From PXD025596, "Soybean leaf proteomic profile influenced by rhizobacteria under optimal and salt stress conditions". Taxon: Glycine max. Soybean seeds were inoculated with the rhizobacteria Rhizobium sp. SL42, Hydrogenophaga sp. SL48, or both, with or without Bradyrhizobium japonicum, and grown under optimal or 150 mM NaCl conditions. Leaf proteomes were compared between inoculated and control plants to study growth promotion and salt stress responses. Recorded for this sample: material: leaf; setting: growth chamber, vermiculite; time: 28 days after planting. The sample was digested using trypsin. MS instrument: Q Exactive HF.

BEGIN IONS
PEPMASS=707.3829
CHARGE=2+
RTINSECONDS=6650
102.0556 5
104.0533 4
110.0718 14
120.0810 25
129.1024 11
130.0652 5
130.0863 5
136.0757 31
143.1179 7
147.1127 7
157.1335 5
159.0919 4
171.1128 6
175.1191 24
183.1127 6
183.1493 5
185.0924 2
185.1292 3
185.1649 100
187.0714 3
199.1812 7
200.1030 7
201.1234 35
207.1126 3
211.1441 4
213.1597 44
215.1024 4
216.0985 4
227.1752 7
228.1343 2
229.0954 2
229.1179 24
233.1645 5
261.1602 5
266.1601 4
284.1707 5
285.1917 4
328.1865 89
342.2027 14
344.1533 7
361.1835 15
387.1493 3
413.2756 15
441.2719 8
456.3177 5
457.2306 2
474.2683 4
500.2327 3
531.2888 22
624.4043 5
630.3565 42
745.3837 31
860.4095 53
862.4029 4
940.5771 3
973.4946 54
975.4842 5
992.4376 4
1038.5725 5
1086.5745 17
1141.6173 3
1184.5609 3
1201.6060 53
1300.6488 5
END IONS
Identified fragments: a2 (185.16), b3 (328.19), y9 (973.49), y11 (1201.61), y8 (860.41), b2 (213.16), y6 (630.36), int(DI-28) (201.12), y7 (745.38), y1 (175.12), int(DI) (229.12), y5 (531.29), y10 (1086.57), y3 (361.18), a4 (413.28), int(DIL) (342.20), b4 (441.27), int(IL-28) (199.18), int(GI-28) (143.12), int(IL) (227.18), y3-17 (344.15), int(GI) (171.11), imm. E (102.06), y4 (474.27), int(VD) (215.10), int(GE) (187.07), int(DDVG) (387.15), int(DILD) (457.23), int(GIG) (228.13)
Candidate: LVDILDDVGIGER
Chance of being right: 99%
Alternative assignments: none found
Modifications: none; Bond coverage: 10 of 12; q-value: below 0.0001; Order not shown by the fragments: L1-V2, G11-E12